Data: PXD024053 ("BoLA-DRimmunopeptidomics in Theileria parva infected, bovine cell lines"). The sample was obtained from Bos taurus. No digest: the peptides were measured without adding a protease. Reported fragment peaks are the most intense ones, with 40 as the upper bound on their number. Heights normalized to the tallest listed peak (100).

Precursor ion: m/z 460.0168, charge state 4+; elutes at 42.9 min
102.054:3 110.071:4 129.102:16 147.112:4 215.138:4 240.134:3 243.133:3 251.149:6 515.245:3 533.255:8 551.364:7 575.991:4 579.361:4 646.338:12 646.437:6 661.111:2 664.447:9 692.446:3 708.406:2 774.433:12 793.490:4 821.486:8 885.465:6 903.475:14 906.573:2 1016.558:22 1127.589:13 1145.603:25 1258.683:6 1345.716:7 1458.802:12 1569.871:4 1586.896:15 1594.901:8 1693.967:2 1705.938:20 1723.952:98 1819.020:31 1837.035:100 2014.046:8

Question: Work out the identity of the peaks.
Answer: 147.112 y1, 533.255 y4, 646.338 y5, 774.433 y6, 903.475 y7, 1016.558 y8, 1145.603 y9, 1258.683 y10, 1345.716 y11, 1458.802 y12, 1586.896 y13, 1723.952 y14, 251.149 b2, 579.361 b5, 692.446 b6, 821.486 b7, 129.102 y1-H2O, 515.245 y4-H2O, 885.465 y7-H2O, 1127.589 y9-H2O, 1569.871 y13-NH3, 1705.938 y14-H2O, 551.364 a5, 664.447 a6, 793.490 a7, 1837.035 parent, 215.138 int(LE-CO), 243.133 int(LE), 102.054 Imm-E, 110.071 Imm-H

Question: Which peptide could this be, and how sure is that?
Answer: LHKLSLEIEKLEQEK, probability 99%

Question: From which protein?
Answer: Sushi domain-containing protein (G3N0S9), residues 172 to 186.

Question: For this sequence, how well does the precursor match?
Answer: The m/z should be 460.0162 in theory, so the error is +1.3 ppm.

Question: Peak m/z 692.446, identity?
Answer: It is b6 at m/z 692.446: the first 6 residues (LHKLSL), charge 1+.